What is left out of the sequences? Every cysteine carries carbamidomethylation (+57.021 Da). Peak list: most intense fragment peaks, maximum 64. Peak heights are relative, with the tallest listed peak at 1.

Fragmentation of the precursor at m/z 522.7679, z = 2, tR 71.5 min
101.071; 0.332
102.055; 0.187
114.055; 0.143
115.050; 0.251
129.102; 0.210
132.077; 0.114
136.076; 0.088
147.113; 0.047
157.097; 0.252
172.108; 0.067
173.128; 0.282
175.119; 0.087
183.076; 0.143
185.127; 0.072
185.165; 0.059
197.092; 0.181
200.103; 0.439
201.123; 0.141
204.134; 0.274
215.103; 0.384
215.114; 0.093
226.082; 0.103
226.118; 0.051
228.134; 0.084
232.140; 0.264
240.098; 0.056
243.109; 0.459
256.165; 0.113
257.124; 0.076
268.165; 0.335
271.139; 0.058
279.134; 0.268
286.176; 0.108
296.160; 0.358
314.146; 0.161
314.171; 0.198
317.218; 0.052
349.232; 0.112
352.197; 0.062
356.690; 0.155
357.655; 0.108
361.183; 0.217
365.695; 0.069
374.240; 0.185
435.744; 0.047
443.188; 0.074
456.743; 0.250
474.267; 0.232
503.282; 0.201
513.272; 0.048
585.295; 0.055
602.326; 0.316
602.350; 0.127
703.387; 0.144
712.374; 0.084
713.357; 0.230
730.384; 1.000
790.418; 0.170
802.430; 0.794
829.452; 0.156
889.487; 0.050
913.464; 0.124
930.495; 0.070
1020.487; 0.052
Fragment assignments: 147.11 y1 +K; 204.13 y2 +G; 317.22 y3 +L; 374.24 y4 +G; 503.28 y5 +E; 602.35 y6 +V; 802.43 y8 +AE; 930.50 y9 +Q; 115.05 b1 +(+43.01)-A; 243.11 b2 +Q; 314.15 b3 +A; 443.19 b4 +E; 129.10 y1-18; 913.46 y9-17; 456.74 y9-18^2+; 226.08 b2-17; 215.11 a2; 228.13 internal GLG; 101.07 immonium Q; 102.06 immonium E
Interpretation: (+43.01)-AQAEVEGLGK, probability 0.99
Modifications: carbamylation on the N-terminus
Elemental formula: C43H73N13O17
Calculated monoisotopic mass: 1043.5247 Da
Precursor mass error: -3.3 ppm
Protein's organism: Homo sapiens
Measured neutral mass: 1043.521 Da
Residues the ladder does not order: none

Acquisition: The sample material stems from Homo sapiens. The sample: material: cells; strain: 143B.TK- and its rho0 derivative (mixed); method: SILAC labelling, Q Exactive; silac mix: rho0 cells versus parental 143B.TK- cells. Digestion was done with trypsin. Peptides were fragmented with HCD.